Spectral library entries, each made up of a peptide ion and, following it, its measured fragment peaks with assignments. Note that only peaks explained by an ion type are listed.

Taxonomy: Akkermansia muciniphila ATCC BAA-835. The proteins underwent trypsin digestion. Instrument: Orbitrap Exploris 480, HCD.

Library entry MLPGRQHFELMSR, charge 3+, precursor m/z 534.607
104.053 8 imm M
110.071 3 imm H
120.081 6 imm F
175.118 6 y1
217.137 31 a2
245.131 5 b2
311.179 1 PGR internal
376.161 1 y3-NH3
391.695 1 y6 2+
393.190 2 y3
453.231 36 y11 3+
490.927 1 y12 3+
506.276 6 y4
548.770 1 b9 2+
576.302 4 PGRQH internal
602.305 1 y9 2+
617.305 1 y5-H2O
622.308 2 y10-NH3 2+
630.816 8 y10 2+
662.319 2 b11-NH3 2+
670.340 3 y11-H2O 2+
670.831 11 b11 2+
679.343 100 y11 2+
727.374 1 y12-NH3 2+
735.889 6 y12 2+
782.384 7 y6
1047.506 1 y8
P(correct): 99%

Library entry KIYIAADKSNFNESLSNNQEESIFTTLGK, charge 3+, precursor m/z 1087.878
120.081 9 imm F
129.102 100 y1-H2O
147.113 8 y1
204.134 40 y2
214.192 6 a2
224.176 7 b2-H2O
242.186 17 b2
249.160 7 IY-CO internal
277.155 8 IY internal
317.218 32 y3
377.255 7 a3
387.241 6 b3-H2O
405.251 19 b3
418.266 40 y4
490.338 19 a4
518.334 27 b4
519.314 49 y5
589.371 20 b5
660.407 20 b6
666.382 69 y6
747.886 14 b13 2+
775.448 22 b7
779.470 14 y7
782.398 14 b14-H2O 2+
782.892 21 b14-NH3 2+
791.398 27 b14 2+
838.943 12 b15-H2O 2+
839.428 14 b15-NH3 2+
847.948 18 b15 2+
866.501 33 y8
882.450 7 b16-H2O 2+
891.459 13 b16 2+
903.524 8 b8
948.475 13 b17 2+
990.547 7 b9
995.541 37 y9
996.980 9 b18-NH3 2+
1005.500 17 b18 2+
1069.539 12 b19 2+
1079.507 10 y19 2+
1081.889 11 precursor-H2O 3+
1082.214 41 precursor-NH3 3+
1104.600 8 b10
1106.554 9 y10-H2O
1124.581 49 y10
1134.053 7 b20 2+
1198.553 9 b21 2+
1233.586 13 b22-NH3 2+
1235.612 17 y11-NH3
1251.648 13 b11
1252.633 57 y11
1290.133 10 b23-NH3 2+
1298.628 7 b23 2+
1301.632 7 y23 2+
1328.625 6 y24-NH3 2+
1337.148 9 y24 2+
1349.678 7 y12-NH3
1364.157 12 y25-NH3 2+
1365.712 7 b12
1366.690 29 y12
1372.664 22 y25 2+
1420.705 8 y26-NH3 2+
1480.715 18 y13
1494.760 15 b13
1502.221 12 y27-NH3 2+
1510.726 15 y27 2+
1550.734 8 y14-NH3
1567.767 41 y14
1694.892 8 b15
P(correct): 99%